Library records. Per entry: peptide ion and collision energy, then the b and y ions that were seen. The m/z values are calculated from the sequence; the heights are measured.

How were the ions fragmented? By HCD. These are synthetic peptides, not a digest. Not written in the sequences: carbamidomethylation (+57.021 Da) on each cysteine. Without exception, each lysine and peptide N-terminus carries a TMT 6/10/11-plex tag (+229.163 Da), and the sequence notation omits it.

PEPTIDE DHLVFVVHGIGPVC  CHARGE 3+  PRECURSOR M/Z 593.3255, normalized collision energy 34
[179.048, 1.00] (y(1))
[298.174, 0.18] (b(3)++)
[345.197, 0.16] (b(1))
[347.708, 0.15] (b(4)++)
[421.242, 0.30] (b(5)++)
[470.776, 0.17] (b(6)++)
[482.256, 0.43] (b(2))
[520.311, 0.10] (b(7)++)
[588.840, 0.15] (b(8)++)
[595.340, 0.29] (b(3))
[617.351, 0.67] (b(9)++)
[673.893, 0.19] (b(10)++)
[694.409, 0.18] (b(4))
[702.404, 0.56] (b(11)++)
[841.477, 0.09] (b(5))
[940.545, 0.21] (b(6))
[1039.614, 0.22] (b(7))

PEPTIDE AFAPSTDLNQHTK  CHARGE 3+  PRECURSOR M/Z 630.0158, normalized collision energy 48
[301.207, 0.50] (b(1))
[307.695, 0.04] (y(3)++)
[376.276, 0.38] (y(1))
[448.276, 0.75] (b(2))
[477.323, 0.60] (y(2))
[519.313, 1.00] (b(3))
[614.382, 0.12] (y(3))
[616.366, 0.02] (b(4))
[703.398, 0.07] (b(5))
[804.445, 0.02] (b(6))
[919.472, 0.20] (b(7))
[1146.599, 0.01] (b(9))

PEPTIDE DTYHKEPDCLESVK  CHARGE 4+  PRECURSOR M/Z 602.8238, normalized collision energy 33
[238.176, 0.03] (y(2)++)
[345.197, 0.11] (b(1))
[368.547, 0.18] (b(5)+++)
[373.687, 0.16] (b(4)++)
[376.276, 1.00] (y(1))
[411.561, 0.40] (b(6)+++)
[443.912, 0.13] (b(7)+++)
[446.245, 0.10] (b(2))
[475.344, 0.39] (y(2))
[482.254, 0.80] (b(8)+++)
[535.597, 0.58] (b(9)+++)
[552.316, 0.37] (b(5)++)
[562.376, 0.96] (y(3))
[573.292, 0.16] (b(10)+++)
[600.662, 0.01] (y(11)+++)
[609.308, 0.29] (b(3))
[616.306, 0.18] (b(11)+++)
[616.837, 0.68] (b(6)++)
[645.317, 0.05] (b(12)+++)
[665.364, 0.01] (b(7)++)
[691.419, 0.49] (y(4))
[722.877, 0.36] (b(8)++)
[746.367, 0.04] (b(4))
[802.893, 0.14] (b(9)++)
[804.503, 0.08] (y(5))
[831.960, 0.02] (y(10)++)
[859.435, 0.04] (b(10)++)
[923.956, 0.03] (b(11)++)
[964.534, 0.03] (y(6))
[1079.560, 0.02] (y(7))
[1176.613, 0.02] (y(8))

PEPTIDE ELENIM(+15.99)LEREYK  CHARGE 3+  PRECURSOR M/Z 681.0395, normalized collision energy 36
[359.213, 0.46] (b(1))
[376.276, 0.40] (y(1))
[412.745, 0.46] (y(4)++)
[472.297, 0.25] (b(2))
[477.266, 0.04] (y(5)++)
[533.808, 0.17] (y(6)++)
[539.339, 0.50] (y(2))
[601.339, 0.48] (b(3))
[668.382, 0.46] (y(3))
[715.382, 1.00] (b(4))
[720.890, 0.06] (y(9)++)
[751.890, 0.02] (b(10)++)
[785.411, 0.04] (y(10)++)
[824.483, 0.04] (y(4))
[828.466, 0.50] (b(5))
[841.953, 0.08] (y(11)++)
[953.525, 0.02] (y(5))
[975.502, 0.12] (b(6))
[1066.609, 0.04] (y(6))
[1088.586, 0.04] (b(7))
[1217.629, 0.02] (b(8))

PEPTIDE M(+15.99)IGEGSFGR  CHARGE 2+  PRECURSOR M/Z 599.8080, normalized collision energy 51
[175.119, 1.00] (y(1))
[232.140, 0.25] (y(2))
[377.206, 0.20] (b(1))
[379.209, 0.35] (y(3))
[466.241, 0.13] (y(4))
[490.290, 0.02] (b(2))
[523.262, 0.64] (y(5))
[547.311, 0.03] (b(3))
[652.305, 0.08] (y(6))
[709.326, 0.29] (y(7))
[820.407, 0.04] (b(6))
[822.410, 0.17] (y(8))

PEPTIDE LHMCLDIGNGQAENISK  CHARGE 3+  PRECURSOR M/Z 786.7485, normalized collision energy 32
[343.254, 0.07] (b(1))
[376.276, 0.33] (y(1))
[386.196, 0.17] (b(4)++)
[442.738, 0.07] (b(5)++)
[463.308, 0.98] (y(2))
[480.313, 0.14] (b(2))
[500.251, 1.00] (b(6)++)
[556.793, 0.16] (b(7)++)
[576.392, 0.18] (y(3))
[585.304, 0.15] (b(8)++)
[611.354, 0.12] (b(3))
[642.326, 0.17] (b(9)++)
[670.836, 0.41] (b(10)++)
[680.375, 0.03] (y(11)++)
[690.435, 0.43] (y(4))
[734.866, 0.23] (b(11)++)
[770.384, 0.19] (b(12)++)
[771.384, 0.11] (b(4))
[819.477, 0.34] (y(5))
[884.468, 0.09] (b(5))
[890.514, 0.35] (y(6))
[891.927, 0.07] (b(14)++)
[939.966, 0.05] (y(15)++)
[999.495, 0.30] (b(6))
[1075.594, 0.06] (y(8))
[1112.579, 0.18] (b(7))
[1169.601, 0.05] (b(8))
[1283.644, 0.04] (b(9))
[1340.665, 0.04] (b(10))

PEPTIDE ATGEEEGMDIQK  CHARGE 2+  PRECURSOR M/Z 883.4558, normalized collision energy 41
[301.207, 1.00] (b(1))
[376.276, 0.92] (y(1))
[402.255, 0.48] (b(2))
[459.276, 0.32] (b(3))
[504.334, 0.60] (y(2))
[588.319, 0.70] (b(4))
[617.418, 0.65] (y(3))
[717.362, 0.50] (b(5))
[732.445, 0.19] (y(4))
[846.404, 0.41] (b(6))
[863.486, 0.07] (y(5))
[903.426, 0.44] (b(7))
[920.507, 0.22] (y(6))
[1034.466, 0.14] (b(8))
[1049.550, 0.07] (y(7))
[1149.493, 0.96] (b(9))
[1178.592, 0.05] (y(8))
[1262.577, 0.08] (b(10))
[1364.656, 0.04] (y(10))
[1390.636, 0.05] (b(11))
[1465.704, 0.04] (y(11))